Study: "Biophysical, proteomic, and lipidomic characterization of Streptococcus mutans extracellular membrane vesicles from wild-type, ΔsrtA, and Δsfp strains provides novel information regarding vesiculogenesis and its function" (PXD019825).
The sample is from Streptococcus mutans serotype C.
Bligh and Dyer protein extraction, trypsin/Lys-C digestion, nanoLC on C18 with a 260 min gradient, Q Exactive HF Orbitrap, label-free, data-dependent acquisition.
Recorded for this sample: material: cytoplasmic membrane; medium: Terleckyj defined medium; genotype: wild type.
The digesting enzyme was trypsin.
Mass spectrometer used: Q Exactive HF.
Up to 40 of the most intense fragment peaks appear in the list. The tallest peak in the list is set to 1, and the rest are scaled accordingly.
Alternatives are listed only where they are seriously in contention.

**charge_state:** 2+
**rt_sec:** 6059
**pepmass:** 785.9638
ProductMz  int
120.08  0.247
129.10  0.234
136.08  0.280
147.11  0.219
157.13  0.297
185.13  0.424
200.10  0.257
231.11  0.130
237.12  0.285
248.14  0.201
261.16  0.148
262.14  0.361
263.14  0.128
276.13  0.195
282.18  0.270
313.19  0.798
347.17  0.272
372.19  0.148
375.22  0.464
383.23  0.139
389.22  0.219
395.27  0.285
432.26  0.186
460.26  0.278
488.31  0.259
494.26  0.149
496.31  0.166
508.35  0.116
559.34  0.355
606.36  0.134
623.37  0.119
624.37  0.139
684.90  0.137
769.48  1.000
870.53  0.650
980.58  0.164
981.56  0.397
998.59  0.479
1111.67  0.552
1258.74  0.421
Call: LAQFLQTPIAIIDK
Confidence: 99%
Calculated mass: 1569.9130 Da
Error: +0.0 ppm
Intensity explained: 87%
Bond coverage: 11 of 13
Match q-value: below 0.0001
Protein match: Ribose-phosphate pyrophosphokinase 1 (prs1, Q8DWM2)
Organism: Streptococcus mutans
Measured neutral mass: 1569.913 Da
Order taken from the database: L1-A2, P8-I9
Assignments: imm(F) = 120.08, y1-H2O = 129.10, y1 = 147.11, a2 = 157.13, b2 = 185.13, int. AQ = 200.10, int. QF-CO = 248.14, int. FL = 261.16, y2 = 262.14, int. QF = 276.13, int. PIA = 282.18, b3 = 313.19, int. AQF = 347.17, y3 = 375.22, int. TPIA = 383.23, int. QFL = 389.22, int. PIAI = 395.27, a4 = 432.26, b4 = 460.26, y4 = 488.31, int. PIAII = 508.35, y5 = 559.34, int. PIAIID = 623.37, y12-H2O^2+ = 684.90, y7 = 769.48, y8 = 870.53, y9-H2O = 980.58, y9-NH3 = 981.56, y9 = 998.59, y10 = 1111.67, y11 = 1258.74